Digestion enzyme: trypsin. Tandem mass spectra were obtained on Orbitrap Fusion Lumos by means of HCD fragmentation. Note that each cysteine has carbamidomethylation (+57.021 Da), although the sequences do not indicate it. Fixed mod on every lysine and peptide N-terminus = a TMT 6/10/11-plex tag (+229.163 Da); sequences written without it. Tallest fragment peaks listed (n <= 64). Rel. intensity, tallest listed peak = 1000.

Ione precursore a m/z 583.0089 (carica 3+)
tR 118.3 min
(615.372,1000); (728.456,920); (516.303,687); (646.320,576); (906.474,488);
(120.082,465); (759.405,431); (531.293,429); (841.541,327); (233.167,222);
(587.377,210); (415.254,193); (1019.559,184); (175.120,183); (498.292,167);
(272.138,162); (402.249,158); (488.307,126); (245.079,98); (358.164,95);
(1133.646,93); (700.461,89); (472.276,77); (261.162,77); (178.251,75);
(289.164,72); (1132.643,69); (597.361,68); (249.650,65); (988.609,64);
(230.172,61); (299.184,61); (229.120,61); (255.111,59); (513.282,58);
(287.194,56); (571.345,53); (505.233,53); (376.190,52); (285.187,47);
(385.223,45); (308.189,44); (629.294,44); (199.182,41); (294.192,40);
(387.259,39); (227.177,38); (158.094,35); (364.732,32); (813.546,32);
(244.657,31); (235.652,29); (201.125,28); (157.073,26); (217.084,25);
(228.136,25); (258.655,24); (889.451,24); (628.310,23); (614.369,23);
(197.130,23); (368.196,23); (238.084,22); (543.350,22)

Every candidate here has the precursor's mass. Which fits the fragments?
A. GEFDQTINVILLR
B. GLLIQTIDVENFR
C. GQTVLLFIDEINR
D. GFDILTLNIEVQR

The answer is C. b and y ions matched in the spectrum: 2 for A, 2 for B, 16 for C and 4 for D.

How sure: 99%
Fragment assignments: 615.372 b4 | 728.456 b5 | 516.303 b3 | 646.320 y5 | 906.474 y7 | 120.082 F immonium | 759.405 y6 | 531.293 y4 | 841.541 b6 | 233.167 int(LF-CO) | 587.377 a4 | 415.254 b2 | 1019.559 y8 | 175.120 y1 | 498.292 b3-H2O | 272.138 y2-NH3 | 402.249 y3 | 488.307 a3 | 245.079 int(DE) | 358.164 int(IDE) | 1133.646 y9 M+1 | 700.461 a5 | 261.162 int(LF) | 289.164 y2 | 1132.643 y9 | 597.361 b4-H2O | 988.609 b7 | 230.172 whole tag | 229.120 int(ID) | 513.282 y4-H2O | 287.194 b1 | 505.233 int(FIDE) | 376.190 int(FID) | 385.223 y3-NH3 | 629.294 y5-NH3 | 199.182 int(LL-CO) | 387.259 a2 | 227.177 int(LL) | 158.094 y1-NH3 | 813.546 a6 | 201.125 int(TV) | 217.084 int(DE-CO) | 228.136 int(IN) | 889.451 y7-NH3 | 628.310 y5-H2O